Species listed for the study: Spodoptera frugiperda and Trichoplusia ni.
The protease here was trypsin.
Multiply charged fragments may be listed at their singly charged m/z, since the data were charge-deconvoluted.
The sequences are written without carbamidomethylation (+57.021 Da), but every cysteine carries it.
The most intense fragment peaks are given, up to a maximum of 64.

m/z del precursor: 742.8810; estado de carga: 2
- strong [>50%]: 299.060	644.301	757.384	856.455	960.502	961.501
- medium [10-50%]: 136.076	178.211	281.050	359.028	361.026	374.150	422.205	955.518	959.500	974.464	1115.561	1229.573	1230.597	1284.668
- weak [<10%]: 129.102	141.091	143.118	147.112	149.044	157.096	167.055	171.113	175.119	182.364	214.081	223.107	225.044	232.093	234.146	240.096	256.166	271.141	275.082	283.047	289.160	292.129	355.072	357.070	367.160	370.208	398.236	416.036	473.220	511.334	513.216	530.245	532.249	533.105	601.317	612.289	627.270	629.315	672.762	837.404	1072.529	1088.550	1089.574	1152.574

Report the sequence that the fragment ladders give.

With m/z 742.8810 and charge 2+, the precursor has a neutral mass of 1483.747 Da.

Start at 19.018 (water plus a proton) and follow the y series from the C-terminus:
y1 175.119: +156.101 = R
y2 289.160: +114.041 = N
y ion 644.301: +355.141 = an unresolved gap
y ion 757.384: +113.083 = L/I
y ion 856.455: +99.071 = V
y ion 955.518: +99.063 = V
y ion 1115.561: +160.043 = C(+57.02)
MH+ exceeds the last y ion by 369.19, corresponding to an unresolved gap

b series | from N-terminus | start H+ (1.007):
b ion 157.096: +156.089 = possibly R, or G + V (order not shown)
b ion 256.166: +99.070 = V
b ion 370.208: +114.042 = N
b ion 530.245: +160.037 = C(+57.02)
b ion 629.315: +99.070 = V

So far the sequence reads <gap 156.089>VNCVVL<gap 355.141>NR, with masses in place of the unread parts. L stands for leucine or isoleucine, which have the same mass.

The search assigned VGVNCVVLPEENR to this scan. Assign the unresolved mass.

156.089 Da is VG, whose residues add up to 156.090.
355.141 Da is PEE, whose residues add up to 355.138.
Calculated mass 1483.745 Da; observed 1483.747 Da.

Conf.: confident
Peak assignments:
- y7, 856.46
- y5, 644.30
- y6, 757.38
- y8, 955.52
- y9, 1115.56
- y10, 1229.57
- internal-VNC, 374.15
- a2, 129.10
- internal-NC, 275.08
- y1, 175.12
- b4, 370.21
- b5, 530.25
- b3, 256.17
- internal-VNCV, 473.22
- y2, 289.16
- y5-NH3, 627.27
- a6, 601.32
- b5-NH3, 513.22
- b6-NH3, 612.29
- b6, 629.32
- internal-GVN, 271.14
- b2, 157.10